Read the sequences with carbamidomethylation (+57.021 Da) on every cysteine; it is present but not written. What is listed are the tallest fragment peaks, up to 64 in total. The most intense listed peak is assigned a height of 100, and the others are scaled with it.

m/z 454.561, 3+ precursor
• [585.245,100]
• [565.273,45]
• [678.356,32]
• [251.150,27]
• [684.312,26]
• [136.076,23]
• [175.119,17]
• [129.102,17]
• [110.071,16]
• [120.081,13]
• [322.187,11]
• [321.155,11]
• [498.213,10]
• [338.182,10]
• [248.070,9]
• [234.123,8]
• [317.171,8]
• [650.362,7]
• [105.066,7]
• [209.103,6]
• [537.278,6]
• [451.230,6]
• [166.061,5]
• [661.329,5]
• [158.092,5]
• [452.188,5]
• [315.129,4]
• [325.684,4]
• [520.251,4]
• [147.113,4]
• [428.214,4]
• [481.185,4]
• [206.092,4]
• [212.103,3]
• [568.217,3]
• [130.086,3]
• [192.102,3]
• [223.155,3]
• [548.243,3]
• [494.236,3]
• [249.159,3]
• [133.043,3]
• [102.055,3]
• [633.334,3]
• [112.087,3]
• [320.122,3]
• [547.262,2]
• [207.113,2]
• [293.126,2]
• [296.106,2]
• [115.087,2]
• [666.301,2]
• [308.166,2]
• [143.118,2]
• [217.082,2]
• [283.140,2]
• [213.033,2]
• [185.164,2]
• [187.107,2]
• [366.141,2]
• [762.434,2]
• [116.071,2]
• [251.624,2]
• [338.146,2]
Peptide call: LHAENIVSCYR, 99%
Formula: C58H92N18O18S; Calculated mass: 1360.6558 Da; Organism: Thermoclostridium stercorarium; Precursor neutral mass: 1360.661 Da; Order not shown by the fragments: L1-H2
Annotated peaks: y4 = 585.245, b5 = 565.273, b6 = 678.356, b2 = 251.150, y5 = 684.312, immonium Y = 136.076, y1 = 175.119, immonium H = 110.071, b3 = 322.187, y2-NH3 = 321.155, y3 = 498.213, y2 = 338.182, SC internal = 248.070, a6 = 650.362, HA internal = 209.103, a5 = 537.278, b4 = 451.230, b6-NH3 = 661.329, y1-NH3 = 158.092, HAEN internal = 452.188, AEN internal = 315.129, AENI internal = 428.214, y3-NH3 = 481.185, y4-NH3 = 568.217, a2 = 223.155, b5-NH3 = 548.243, immonium C(cam) = 133.043, immonium E = 102.055, immonium R-NH3 = 112.087, b5-H2O = 547.262, y4 2+ = 293.126, y5-H2O = 666.301, b5 2+ = 283.140, VS internal = 187.107, HAE internal = 338.146

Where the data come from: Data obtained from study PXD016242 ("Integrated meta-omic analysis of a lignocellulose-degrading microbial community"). Sample details: organism: SEM1b microbial consortium (Ruminiclostridium thermocellum, Coprothermobacter proteolyticus, Methanothermobacter thermautotrophicus and others); material: cells from culture; medium: spruce cellulose medium; time: 23 h. Digestion: trypsin. Instrument: Q Exactive (fragmentation by HCD).